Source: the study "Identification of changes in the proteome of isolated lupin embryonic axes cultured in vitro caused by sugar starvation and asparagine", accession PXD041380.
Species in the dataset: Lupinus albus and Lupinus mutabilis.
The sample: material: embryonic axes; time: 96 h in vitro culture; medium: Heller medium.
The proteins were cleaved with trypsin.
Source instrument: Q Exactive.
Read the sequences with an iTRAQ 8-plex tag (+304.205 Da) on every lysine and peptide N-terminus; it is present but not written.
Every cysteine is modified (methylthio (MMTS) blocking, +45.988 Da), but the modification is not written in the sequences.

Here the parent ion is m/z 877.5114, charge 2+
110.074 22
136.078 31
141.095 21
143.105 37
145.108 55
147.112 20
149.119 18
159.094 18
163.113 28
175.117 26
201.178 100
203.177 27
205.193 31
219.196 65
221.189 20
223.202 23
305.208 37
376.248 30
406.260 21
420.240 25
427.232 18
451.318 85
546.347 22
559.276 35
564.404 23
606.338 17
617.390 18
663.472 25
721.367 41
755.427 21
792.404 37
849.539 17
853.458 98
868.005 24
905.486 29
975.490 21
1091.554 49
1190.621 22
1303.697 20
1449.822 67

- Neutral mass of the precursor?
  Computed: 1753.008 Da. Method: (m/z − 1.00728) × 2.

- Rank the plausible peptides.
  TAEDAIADVLK
Reliability: firm, 99%
Other contenders: none found

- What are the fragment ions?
  - 451.32: y1
- 1091.55: b8
- 721.37: b4
- 792.40: b5
- 905.49: b6
- 663.47: y3
- 564.40: y2
- 1190.62: b9
- 406.26: b1
- 1303.70: b10
- 606.34: b3
- 849.54: y5